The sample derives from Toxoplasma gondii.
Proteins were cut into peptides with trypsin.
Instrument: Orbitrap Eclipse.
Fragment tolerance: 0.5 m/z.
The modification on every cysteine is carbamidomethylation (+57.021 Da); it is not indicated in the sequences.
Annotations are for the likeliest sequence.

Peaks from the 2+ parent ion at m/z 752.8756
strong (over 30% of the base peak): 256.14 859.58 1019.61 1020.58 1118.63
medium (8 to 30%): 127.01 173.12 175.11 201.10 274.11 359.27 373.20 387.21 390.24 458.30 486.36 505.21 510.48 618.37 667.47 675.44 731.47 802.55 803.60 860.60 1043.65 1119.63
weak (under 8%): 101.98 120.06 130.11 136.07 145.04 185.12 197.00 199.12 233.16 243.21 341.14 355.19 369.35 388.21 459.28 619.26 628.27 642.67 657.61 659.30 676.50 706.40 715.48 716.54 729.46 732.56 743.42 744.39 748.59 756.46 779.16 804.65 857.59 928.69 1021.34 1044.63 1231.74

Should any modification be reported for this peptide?
Nope.

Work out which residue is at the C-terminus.
Arginine, i.e. R.

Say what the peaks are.
b2-H2O+ (127.01) | b2+ (145.04) | y1+ (175.11) | b3-H2O+ (256.14) | b3+ (274.11) | a4+ (359.27) | b4-H2O+ (369.35) | y3-NH3+ (373.20) | b4+ (387.21) | b4+ 13C (388.21) | y3+ (390.24) | a5+ (458.30) | b5+ (486.36) | y4+ (505.21) | y9++ (510.48) | y5+ (618.37) | y5+ 13C (619.26) | b6-H2O+ (628.27) | a7+ (675.44) | y6+ (731.47) | y6+ 13C (732.56) | b8-H2O+ (756.46) | y7+ (802.55) | y8+ (859.58) | y8+ 13C (860.60) | y9+ (1019.61) | y9+ 13C (1020.58) | y10+ (1118.63) | y10+ 13C (1119.63) | y11+ (1231.74)

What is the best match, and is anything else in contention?
1) GSEIVCGALLDQSR (0.99)